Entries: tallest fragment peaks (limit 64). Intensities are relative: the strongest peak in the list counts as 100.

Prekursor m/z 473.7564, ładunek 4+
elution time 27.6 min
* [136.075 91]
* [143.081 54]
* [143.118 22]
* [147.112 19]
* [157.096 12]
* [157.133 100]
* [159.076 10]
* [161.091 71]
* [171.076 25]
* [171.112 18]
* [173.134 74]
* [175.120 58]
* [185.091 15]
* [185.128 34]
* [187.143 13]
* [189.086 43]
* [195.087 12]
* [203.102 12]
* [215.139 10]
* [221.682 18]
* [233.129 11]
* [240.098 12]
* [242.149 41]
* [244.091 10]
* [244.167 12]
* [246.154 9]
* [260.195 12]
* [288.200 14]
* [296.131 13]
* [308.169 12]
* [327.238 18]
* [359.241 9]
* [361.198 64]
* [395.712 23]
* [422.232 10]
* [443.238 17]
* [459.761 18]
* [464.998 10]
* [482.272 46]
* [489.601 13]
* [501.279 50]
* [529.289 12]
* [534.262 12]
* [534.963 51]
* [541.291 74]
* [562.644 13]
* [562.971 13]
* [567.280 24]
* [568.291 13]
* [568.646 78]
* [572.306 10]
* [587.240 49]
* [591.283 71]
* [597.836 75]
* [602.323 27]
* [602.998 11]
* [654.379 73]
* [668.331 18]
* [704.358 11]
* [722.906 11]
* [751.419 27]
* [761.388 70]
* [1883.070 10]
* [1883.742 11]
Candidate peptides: {"STTTGHLIYKCGGIDK(me3)R": "good"}
Modified residues: trimethylation on K16; Chemical formula: C82H138N24O25S; Calculated monoisotopic mass: 1890.9986 Da; Explained intensity: 57%; Precursor neutral mass: 1890.996 Da
Matched peaks: imm. Y 136.08 | int. GI-CO 143.12 | int. TG 159.08 | a2 161.09 | b2-H2O 171.08 | int. GI 171.11 | y2++ 173.13 | y1 175.12 | int. TT-H2O 185.09 | b2 189.09 | int. GH 195.09 | int. TT 203.10 | int. GHL 308.17 | y9+++ 361.20 | y7++ 395.71 | y8++ 459.76 | y12+++ 482.27 | y13+++ 501.28 | y14+++ 534.96 | y9++ 541.29 | y15+++ 568.65 | y10++ 597.84 | y16+++ 602.32 | y11++ 654.38 | y12++ 722.91 | y13++ 751.42

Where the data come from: Sample source (organism): Homo sapiens. Sample conditions: strain: HEK293; material: cell lysate; extract: GFP-Trap affinity pull-down. Digestion enzyme: trypsin. MS2 spectra: HCD, acquired on Q Exactive HF-X.